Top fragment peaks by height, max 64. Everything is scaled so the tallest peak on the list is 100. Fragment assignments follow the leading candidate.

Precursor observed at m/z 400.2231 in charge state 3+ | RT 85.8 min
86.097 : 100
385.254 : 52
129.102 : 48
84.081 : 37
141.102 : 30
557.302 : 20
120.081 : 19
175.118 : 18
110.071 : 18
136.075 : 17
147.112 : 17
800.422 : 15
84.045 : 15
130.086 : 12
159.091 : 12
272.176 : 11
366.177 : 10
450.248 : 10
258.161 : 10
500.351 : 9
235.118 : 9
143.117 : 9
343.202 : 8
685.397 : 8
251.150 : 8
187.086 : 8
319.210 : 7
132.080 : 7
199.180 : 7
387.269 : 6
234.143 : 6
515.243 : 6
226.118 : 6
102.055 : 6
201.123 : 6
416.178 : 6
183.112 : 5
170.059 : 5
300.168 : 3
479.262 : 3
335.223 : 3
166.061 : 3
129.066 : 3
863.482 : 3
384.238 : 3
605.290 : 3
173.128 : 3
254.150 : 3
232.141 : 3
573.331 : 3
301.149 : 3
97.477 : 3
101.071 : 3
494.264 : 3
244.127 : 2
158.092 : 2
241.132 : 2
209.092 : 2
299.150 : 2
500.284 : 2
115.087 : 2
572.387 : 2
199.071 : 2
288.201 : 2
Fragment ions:
175.12 → y1 +R
288.20 → y2 +L
385.25 → y3 +P
500.28 → y4 +D
557.30 → y5 +G
685.40 → y6 +K
343.20 → y6++
800.42 → y7 +D
450.25 → y8++ +V
300.17 → b2 +LW
158.09 → y1-NH3
272.18 → a2
301.15 → internal-DKG
416.18 → internal-DKGD
84.08 → immonium K-NH3
86.10 → immonium L/I
159.09 → immonium W
ID: LWVDKGDPLR
Estimated confidence: 98%
Competing matches: nothing close
Explained intensity: 46%
Cleavages seen: 8 of 9
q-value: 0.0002
Organism: Saccharomyces cerevisiae
Stretches of unproven order: L1-W2

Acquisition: The sample under study is from Saccharomyces cerevisiae. Recorded for this sample: material: whole cell lysate, affinity pulldown eluate; medium: YPD; time: mid-exponential phase. Cleaved with trypsin. Analysis was carried out on Q Exactive.